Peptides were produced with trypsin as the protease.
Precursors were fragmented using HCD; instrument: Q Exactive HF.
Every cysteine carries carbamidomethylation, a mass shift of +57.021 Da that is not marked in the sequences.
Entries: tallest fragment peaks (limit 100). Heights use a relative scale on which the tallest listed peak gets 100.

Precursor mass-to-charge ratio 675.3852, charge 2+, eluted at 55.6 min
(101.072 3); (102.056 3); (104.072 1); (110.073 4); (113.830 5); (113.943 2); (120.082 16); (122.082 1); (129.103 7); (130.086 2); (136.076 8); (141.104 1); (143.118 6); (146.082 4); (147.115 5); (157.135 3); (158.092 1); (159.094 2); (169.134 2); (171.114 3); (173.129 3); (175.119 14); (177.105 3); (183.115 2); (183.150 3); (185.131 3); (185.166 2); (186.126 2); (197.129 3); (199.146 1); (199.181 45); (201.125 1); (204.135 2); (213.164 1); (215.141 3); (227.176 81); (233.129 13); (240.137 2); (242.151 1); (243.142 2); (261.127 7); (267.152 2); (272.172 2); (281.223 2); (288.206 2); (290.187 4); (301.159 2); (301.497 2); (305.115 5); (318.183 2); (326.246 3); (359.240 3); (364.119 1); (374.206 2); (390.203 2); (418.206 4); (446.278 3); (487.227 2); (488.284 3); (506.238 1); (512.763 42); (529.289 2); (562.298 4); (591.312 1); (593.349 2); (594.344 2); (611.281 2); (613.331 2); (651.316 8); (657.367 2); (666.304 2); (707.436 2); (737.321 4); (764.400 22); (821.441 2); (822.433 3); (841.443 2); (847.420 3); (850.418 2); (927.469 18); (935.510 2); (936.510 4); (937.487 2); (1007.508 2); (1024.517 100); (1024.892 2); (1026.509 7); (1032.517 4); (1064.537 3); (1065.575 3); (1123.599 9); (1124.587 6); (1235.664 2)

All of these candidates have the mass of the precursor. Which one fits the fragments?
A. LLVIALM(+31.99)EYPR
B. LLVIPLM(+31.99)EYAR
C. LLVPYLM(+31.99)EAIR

C

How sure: 0.90
Peak annotations: 102.056 [immonium E], 136.076 [immonium Y], 157.135 [int(AI-CO)], 158.092 [y1-NH3], 169.134 [int(VP-CO)], 175.119 [y1], 185.131 [int(AI)], 197.129 [int(VP)], 199.181 [a2], 227.176 [b2], 288.206 [y2], 326.246 [b3], 359.240 [y3], 364.119 [int(M(+31.99)EA)], 488.284 [y4], 512.763 [y8++], 562.298 [y9++], 651.316 [y5], 737.321 [int(PYLM(+31.99)EA)], 764.400 [y6], 927.469 [y7], 1024.517 [y8], 1123.599 [y9]